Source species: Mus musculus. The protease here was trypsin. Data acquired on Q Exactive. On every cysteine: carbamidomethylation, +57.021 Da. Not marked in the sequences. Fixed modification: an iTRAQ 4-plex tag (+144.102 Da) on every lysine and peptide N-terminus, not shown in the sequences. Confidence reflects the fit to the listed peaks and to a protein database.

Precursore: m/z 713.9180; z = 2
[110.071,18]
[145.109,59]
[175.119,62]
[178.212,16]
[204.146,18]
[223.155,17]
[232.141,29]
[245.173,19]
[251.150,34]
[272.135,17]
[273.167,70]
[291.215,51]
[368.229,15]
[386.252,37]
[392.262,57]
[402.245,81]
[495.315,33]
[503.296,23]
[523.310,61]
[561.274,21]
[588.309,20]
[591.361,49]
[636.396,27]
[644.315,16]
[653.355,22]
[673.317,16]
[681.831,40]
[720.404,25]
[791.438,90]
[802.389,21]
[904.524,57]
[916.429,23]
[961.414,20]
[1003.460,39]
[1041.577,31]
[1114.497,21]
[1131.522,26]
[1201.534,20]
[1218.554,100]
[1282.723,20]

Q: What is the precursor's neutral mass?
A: The neutral mass is 1425.821 Da, from (m/z − 1.00728) × 2.

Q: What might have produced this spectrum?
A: QLHLAEAQTK
P(correct): 99%

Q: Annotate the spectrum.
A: 291.215 y1+, 392.262 y2+, 591.361 y4+, 720.404 y5+, 791.438 y6+, 904.524 y7+, 1041.577 y8+, 273.167 b1+, 386.252 b2+, 523.310 b3+, 636.396 b4+, 503.296 y3-NH3+, 245.173 a1+, 495.315 a3+, 223.155 int(LH-CO), 251.150 int(LH), 110.071 Imm-H, 145.109 cleaved tag

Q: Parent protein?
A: Ribosome-binding protein 1 (Rrbp1, Q99PL5), residues 1255 to 1264.

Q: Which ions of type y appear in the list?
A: y1, y2, y4, y5, y6, y7 and y8.

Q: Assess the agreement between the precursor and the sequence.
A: We calculate m/z 713.9165, so the error is +2.2 ppm.

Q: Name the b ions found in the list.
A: b1, b2, b3 and b4.